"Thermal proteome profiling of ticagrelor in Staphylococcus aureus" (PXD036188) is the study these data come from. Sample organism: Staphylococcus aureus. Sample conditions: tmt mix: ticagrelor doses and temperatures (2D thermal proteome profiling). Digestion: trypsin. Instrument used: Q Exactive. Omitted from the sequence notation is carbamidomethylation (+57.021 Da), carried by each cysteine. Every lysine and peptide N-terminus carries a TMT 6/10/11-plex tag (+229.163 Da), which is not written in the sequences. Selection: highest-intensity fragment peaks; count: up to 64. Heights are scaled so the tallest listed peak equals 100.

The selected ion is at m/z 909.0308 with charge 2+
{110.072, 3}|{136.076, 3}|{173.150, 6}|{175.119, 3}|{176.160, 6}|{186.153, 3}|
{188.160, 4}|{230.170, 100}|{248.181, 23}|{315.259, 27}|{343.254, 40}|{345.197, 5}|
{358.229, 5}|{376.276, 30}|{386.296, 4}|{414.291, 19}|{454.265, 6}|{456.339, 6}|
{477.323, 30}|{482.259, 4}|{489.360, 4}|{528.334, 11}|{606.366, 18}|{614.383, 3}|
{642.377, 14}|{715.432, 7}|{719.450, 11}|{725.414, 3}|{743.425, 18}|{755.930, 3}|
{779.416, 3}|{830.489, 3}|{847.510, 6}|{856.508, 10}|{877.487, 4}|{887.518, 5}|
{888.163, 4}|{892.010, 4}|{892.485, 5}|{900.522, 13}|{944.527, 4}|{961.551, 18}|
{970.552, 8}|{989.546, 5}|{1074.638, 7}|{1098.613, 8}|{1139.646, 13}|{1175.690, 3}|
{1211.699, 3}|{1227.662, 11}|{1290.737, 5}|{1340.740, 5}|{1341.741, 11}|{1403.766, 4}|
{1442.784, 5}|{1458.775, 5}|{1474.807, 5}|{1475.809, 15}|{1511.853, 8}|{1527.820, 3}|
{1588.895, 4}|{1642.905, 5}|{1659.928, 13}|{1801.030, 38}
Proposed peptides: {"IANNTINQLETK": 0.99}
Modifications: only the fixed ones; Calculated monoisotopic mass: 1816.0460 Da; Intensity explained: 64%; Bond coverage: 11 of 11; Observed mass: 1816.047 Da
Assigned peaks: 376.276 (y1+) | 477.323 (y2+) | 606.366 (y3+) | 719.450 (y4+) | 847.510 (y5+) | 961.551 (y6+) | 1074.638 (y7+) | 1175.690 (y8+) | 1403.766 (y10+) | 1474.807 (y11+) | 343.254 (b1+) | 414.291 (b2+) | 528.334 (b3+) | 642.377 (b4+) | 743.425 (b5+) | 856.508 (b6+) | 970.552 (b7+) | 1098.613 (b8+) | 1211.699 (b9+) | 1340.740 (b10+) | 830.489 (y5-NH3+) | 944.527 (y6-NH3+) | 725.414 (b5-H2O+) | 315.259 (a1+) | 386.296 (a2+) | 614.383 (a4+) | 715.432 (a5+) | 900.522 (p-NH3++) | 230.170 (tag ion)